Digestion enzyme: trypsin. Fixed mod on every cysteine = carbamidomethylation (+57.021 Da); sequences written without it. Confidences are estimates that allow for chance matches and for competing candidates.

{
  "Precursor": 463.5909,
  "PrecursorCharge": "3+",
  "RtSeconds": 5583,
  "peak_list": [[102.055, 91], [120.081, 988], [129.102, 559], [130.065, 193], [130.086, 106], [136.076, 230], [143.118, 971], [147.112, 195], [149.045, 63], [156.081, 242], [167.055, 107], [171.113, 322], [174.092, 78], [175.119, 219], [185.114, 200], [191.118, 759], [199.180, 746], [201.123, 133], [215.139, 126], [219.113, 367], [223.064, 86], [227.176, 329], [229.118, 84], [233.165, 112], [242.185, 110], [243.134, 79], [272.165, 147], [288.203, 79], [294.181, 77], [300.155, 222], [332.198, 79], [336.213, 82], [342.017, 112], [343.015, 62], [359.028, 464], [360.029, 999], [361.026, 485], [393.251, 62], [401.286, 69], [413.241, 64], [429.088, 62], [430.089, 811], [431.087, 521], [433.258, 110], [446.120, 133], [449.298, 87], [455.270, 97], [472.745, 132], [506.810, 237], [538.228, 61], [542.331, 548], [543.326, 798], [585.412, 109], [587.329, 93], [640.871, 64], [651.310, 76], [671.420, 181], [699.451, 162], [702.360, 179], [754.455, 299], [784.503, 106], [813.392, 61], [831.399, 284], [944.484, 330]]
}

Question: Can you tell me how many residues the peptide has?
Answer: Residue count: 12.

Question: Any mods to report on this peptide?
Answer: No, nothing to report.

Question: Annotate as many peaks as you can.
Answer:
ion	m/z
y1	147.112
y2	294.181
y3	393.251
y5	587.329
y6	702.360
y7	831.399
y8	944.484
y8++	472.745
b2	219.113
b3	332.198
y1-H2O	129.102
y1-NH3	130.086
y7-H2O	813.392
a2	191.118
immonium E	102.055
immonium F	120.081

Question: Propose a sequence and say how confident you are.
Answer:
* AFLILEDGHVFK (prob. 99%)